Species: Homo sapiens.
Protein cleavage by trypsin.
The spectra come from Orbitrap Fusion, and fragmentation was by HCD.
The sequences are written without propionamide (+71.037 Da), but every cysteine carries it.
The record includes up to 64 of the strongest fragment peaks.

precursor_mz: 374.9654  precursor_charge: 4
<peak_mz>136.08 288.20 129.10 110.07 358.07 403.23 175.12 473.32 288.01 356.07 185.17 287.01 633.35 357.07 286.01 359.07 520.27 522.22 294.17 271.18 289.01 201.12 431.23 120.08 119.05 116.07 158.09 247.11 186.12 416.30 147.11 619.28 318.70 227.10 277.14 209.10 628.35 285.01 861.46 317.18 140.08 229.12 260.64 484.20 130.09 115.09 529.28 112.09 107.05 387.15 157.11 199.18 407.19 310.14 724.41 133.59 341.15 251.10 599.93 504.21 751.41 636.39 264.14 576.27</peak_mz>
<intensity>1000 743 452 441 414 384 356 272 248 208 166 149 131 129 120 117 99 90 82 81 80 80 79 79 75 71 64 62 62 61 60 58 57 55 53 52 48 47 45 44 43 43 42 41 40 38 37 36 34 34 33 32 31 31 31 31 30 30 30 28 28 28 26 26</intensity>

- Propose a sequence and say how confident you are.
  HRPELIDYGKLR (confidence 0.99)

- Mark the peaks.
  y1 = 175.12 | y2 = 288.20 | y3 = 416.30 | y4 = 473.32 | y5 = 636.39 | y5++ = 318.70 | y6 = 751.41 | b2 = 294.17 | b4 = 520.27 | b4++ = 260.64 | b5 = 633.35 | b5++ = 317.18 | b7 = 861.46 | b7++ = 431.23 | y1-H2O = 157.11 | y1-NH3 = 158.09 | y2-NH3 = 271.18 | b2-NH3 = 277.14 | int. GK = 186.12 | int. ID-CO = 201.12 | int. PE = 227.10 | int. ID = 229.12 | Imm-H = 110.07 | Imm-R-NH3 = 112.09 | Imm-Y = 136.08

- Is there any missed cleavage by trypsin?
  The missed-cleavage count is 1, with no cut after K10.

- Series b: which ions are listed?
  b2, b4, b5 and b7.